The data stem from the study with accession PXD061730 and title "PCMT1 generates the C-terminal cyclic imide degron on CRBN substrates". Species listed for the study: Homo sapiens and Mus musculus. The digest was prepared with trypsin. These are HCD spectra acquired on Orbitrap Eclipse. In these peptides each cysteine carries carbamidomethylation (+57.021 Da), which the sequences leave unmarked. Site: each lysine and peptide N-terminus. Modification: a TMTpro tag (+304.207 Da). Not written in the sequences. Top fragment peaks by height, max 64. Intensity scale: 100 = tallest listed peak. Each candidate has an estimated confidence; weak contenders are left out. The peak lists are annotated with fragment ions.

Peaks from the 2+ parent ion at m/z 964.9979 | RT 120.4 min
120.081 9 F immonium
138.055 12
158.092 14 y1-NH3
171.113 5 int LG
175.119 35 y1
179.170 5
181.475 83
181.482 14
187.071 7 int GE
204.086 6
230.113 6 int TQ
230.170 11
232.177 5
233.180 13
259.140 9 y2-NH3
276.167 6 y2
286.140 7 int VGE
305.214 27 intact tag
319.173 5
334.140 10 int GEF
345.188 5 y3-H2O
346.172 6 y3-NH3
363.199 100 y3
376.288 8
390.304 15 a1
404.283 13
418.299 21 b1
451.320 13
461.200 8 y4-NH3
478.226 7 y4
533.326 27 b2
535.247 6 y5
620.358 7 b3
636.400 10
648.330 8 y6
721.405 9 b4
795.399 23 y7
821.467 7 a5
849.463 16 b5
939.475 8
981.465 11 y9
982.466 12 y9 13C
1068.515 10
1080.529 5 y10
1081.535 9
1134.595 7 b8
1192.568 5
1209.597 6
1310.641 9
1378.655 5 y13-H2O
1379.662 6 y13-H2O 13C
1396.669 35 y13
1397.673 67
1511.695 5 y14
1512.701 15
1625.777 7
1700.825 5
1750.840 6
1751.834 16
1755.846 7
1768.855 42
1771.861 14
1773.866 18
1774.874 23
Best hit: LDSTQVGEFLGDSTR (0.99)
Precursor error: +0.0 ppm; Share of listed intensity explained: 51%; Bonds covered: 13 of 14; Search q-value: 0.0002; Protein match: Brefeldin A-inhibited guanine nucleotide-exchange protein 2 (Arfgef2, A2A5R2); Residues: 695-709; Precursor neutral mass: 1927.981 Da; Residues the ladder does not order: G7-E8